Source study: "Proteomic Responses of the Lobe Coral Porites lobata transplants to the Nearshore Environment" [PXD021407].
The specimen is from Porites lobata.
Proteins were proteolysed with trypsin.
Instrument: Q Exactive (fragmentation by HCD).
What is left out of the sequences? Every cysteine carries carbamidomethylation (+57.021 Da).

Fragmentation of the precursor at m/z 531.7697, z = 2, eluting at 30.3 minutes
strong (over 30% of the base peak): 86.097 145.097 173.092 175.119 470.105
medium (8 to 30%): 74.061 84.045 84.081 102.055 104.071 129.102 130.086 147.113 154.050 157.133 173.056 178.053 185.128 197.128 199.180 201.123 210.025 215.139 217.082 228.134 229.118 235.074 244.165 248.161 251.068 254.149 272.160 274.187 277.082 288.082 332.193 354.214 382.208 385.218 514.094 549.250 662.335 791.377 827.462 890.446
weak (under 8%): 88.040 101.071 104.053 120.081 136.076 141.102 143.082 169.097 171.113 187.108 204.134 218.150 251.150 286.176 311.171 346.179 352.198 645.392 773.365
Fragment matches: a1 = 74.06, imm. E-H2O = 84.05, imm. K-NH3 = 84.08, imm. L/I = 86.10, imm. D = 88.04, imm. E = 102.06, y1-H2O = 129.10, y1-NH3 = 130.09, a2 = 145.10, y1 = 147.11, b2 = 173.09, a3 = 244.17, y2 = 248.16, b3-H2O = 254.15, b3 = 272.16, y5 = 549.25, y6 = 662.34, y7-H2O = 773.37, y7 = 791.38, y8 = 890.45
First choice: TAVEIGEDTK - firm
Elemental formula: C44H75N11O19
Calculated monoisotopic mass: 1061.5241 Da
Matched intensity: 46%
Bonds covered: 6 of 9
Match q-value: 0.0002
Taxon: Porites lobata
Order not fixed by the main ion series: T1-A2, G6-D8